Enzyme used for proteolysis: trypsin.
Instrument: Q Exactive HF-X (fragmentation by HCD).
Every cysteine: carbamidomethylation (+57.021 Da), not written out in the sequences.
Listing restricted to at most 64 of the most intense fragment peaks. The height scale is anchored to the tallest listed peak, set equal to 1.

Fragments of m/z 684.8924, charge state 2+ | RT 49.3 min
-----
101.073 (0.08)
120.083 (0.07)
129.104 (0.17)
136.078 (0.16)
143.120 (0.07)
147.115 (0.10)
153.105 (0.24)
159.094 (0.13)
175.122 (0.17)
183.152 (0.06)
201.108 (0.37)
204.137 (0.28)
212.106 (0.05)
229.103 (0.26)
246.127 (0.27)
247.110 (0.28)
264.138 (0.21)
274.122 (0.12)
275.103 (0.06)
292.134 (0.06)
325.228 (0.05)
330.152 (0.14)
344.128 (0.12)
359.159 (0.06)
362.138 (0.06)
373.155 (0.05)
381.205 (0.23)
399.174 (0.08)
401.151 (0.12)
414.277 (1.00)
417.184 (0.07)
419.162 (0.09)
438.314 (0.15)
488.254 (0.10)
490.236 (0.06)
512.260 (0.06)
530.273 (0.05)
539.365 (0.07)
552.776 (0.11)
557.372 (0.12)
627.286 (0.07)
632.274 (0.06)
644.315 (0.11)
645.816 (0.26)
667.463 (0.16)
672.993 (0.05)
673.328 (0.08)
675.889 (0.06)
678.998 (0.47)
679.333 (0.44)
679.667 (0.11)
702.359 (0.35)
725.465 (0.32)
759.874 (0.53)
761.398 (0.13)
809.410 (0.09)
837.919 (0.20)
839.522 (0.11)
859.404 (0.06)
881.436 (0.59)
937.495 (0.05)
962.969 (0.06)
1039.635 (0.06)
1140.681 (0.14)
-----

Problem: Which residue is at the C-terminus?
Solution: K, that is, lysine.

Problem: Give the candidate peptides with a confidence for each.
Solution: PMTSLNPTIPIGK
Match probability: 0.99

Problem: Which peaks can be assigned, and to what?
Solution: y1 at 147.115 | y2 at 204.137 | y4 at 414.277 | y7 at 725.465 | y10 at 1039.635 | y11 at 1140.681 | b2 at 229.103 | b3 at 330.152 | b4 at 417.184 | b5 at 530.273 | b6 at 644.315 | y1-H2O at 129.104 | b4-H2O at 399.174 | b5-H2O at 512.260 | b6-NH3 at 627.286 | b9-H2O at 937.495 | a2 at 201.108 | prec-H2O++ at 675.889